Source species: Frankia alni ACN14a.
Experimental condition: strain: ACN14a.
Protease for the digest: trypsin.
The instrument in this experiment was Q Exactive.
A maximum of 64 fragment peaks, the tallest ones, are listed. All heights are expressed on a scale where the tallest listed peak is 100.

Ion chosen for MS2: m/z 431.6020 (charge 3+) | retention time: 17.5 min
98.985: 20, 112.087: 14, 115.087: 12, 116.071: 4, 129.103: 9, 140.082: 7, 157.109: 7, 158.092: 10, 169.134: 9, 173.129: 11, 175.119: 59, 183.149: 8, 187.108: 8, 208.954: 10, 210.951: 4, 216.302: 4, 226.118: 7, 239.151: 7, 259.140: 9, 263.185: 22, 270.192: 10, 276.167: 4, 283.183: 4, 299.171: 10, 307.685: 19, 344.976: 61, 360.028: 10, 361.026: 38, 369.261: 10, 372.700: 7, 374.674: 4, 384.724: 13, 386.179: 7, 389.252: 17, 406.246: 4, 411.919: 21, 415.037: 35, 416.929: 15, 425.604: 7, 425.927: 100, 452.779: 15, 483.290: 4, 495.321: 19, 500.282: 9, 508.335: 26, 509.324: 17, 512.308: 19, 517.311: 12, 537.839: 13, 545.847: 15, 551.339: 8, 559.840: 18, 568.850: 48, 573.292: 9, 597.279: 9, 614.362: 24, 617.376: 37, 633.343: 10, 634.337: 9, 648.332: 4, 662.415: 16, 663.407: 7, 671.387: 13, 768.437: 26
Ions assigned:
  112.09 Imm-R-NH3
  157.11 y1-H2O+
  158.09 y1-NH3+
  175.12 y1+
  226.12 PQ internal
  259.14 y2-NH3+
  263.19 b4++
  270.19 b2+
  276.17 y2+
  299.17 y5-NH3++
  307.69 y5++
  369.26 b3+
  384.72 y7++
  389.25 y3+
  425.60 parent-H2O+++
  425.93 parent-NH3+++
  452.78 b8++
  500.28 y4-NH3+
  508.34 b4-NH3+
  509.32 b9++
  512.31 y9++
  517.31 y4+
  559.84 b10++
  568.85 y10++
  614.36 y5+
  662.42 b6-NH3+
  671.39 y6+
  768.44 y7+
Top hit: RLVRPGPQITR (99%)
Modifications: none; Molecular formula: C56H101N21O14; Calculated mass: 1291.7837 Da; Taxon: Frankia alni; Neutral mass: 1291.784 Da; Residues whose order the peaks leave open: none